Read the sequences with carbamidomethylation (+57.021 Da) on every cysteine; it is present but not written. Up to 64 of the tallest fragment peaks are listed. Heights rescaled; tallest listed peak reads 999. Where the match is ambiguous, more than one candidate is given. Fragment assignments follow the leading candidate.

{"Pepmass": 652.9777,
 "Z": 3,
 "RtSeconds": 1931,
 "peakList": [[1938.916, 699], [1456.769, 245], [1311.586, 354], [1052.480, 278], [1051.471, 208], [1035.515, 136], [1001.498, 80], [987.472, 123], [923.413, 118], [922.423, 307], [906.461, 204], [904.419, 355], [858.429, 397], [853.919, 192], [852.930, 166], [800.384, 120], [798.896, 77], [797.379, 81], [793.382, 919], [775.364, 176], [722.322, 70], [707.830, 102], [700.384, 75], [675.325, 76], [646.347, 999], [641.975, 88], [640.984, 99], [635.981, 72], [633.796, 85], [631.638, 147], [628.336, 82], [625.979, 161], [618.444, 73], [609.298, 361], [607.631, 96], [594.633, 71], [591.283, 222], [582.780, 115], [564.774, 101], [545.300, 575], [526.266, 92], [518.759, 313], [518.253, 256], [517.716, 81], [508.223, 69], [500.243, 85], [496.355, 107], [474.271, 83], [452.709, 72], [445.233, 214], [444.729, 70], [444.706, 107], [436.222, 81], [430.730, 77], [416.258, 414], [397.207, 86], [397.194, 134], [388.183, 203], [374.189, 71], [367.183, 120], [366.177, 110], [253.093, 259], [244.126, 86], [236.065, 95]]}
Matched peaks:
m/z 416.258: y4
m/z 545.300: y5
m/z 646.347: y6
m/z 922.423: y8
m/z 1051.471: y9
m/z 852.930: y15++
m/z 253.093: b2
m/z 366.177: b3
m/z 609.298: b5
m/z 793.382: b7
m/z 397.194: b7++
m/z 906.461: b8
m/z 1035.515: b9
m/z 518.253: b9++
m/z 582.780: b10++
m/z 1311.586: b11
m/z 628.336: y6-H2O
m/z 858.429: y8-CH4SO
m/z 904.419: y8-H2O
m/z 452.709: y8-H2O++
m/z 987.472: y9-CH4SO
m/z 591.283: b5-H2O
m/z 775.364: b7-H2O
m/z 388.183: b7-H2O++
m/z 444.729: b8-H2O++
m/z 445.233: b8-NH3++
m/z 244.126: internal KD
m/z 518.759: b9++ M+1
Rank 1: DHIKDPSLEEM[+15.9949]TEAAVR 99%
Modified residues: oxidation on M11
Calculated monoisotopic mass: 1955.9259 Da
Explained intensity: 64%
Backbone bonds with an ion: 10 of 16
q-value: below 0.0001
Organism: Bos taurus
Measured neutral mass: 1955.911 Da
Stretches of unproven order: D1-H2, K4-D5, P6-S7, A14-R17

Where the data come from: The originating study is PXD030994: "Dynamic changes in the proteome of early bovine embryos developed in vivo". The material is from Bos taurus. Enzymatic digestion was performed using trypsin. Spectra were acquired on timsTOF Pro.